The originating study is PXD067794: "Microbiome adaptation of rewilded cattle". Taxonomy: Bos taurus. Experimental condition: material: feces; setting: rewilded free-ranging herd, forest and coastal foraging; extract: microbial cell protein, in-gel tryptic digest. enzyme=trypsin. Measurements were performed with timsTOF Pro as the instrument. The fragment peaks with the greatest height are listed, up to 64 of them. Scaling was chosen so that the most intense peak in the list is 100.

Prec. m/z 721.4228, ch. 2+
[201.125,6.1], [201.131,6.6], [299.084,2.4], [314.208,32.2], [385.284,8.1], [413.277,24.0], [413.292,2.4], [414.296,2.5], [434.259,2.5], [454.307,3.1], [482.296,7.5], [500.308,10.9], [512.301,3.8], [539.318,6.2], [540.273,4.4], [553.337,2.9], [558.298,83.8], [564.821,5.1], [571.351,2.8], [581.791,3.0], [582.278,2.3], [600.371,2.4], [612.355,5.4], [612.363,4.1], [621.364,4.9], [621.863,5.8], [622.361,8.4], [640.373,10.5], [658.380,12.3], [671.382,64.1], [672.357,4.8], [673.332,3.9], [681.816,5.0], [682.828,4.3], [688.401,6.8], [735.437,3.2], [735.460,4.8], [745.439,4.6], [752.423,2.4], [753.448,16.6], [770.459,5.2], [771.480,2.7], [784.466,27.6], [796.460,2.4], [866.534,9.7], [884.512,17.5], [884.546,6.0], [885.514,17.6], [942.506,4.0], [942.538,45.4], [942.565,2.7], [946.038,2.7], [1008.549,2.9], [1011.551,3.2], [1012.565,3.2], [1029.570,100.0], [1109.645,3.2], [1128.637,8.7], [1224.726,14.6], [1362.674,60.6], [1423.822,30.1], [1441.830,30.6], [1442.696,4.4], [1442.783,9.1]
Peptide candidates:
  SILVSGTILPSAQR 0.99
Modified residues: none | Chemical formula: C63H112N18O20 | Monoisotopic mass: 1440.8300 Da | Explained intensity: 68% | Backbone bonds with an ion: 8 of 13 | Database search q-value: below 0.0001 | Protein: Galectin-9 (LGALS9, Q3MHZ8) | Taxon: Bos taurus | Observed mass: 1440.831 Da | Residues whose order the peaks leave open: S1-I2, P10-R14
Matched peaks:
201.125 b2
314.208 b3
413.277 b4
434.259 y8-H2O++
482.296 b5-H2O
500.308 b5
539.318 b6-H2O
558.298 y5
564.821 y11++
612.355 y12-H2O++
621.364 y12++
621.863 y12++ isotope
622.361 y12++ 2nd isotope
640.373 b7-H2O
658.380 b7
671.382 y6
753.448 b8-H2O
784.466 y7
866.534 b9-H2O
884.546 b9
885.514 y8
942.538 y9
1011.551 y10-H2O
1029.570 y10
1128.637 y11
1441.830 precursor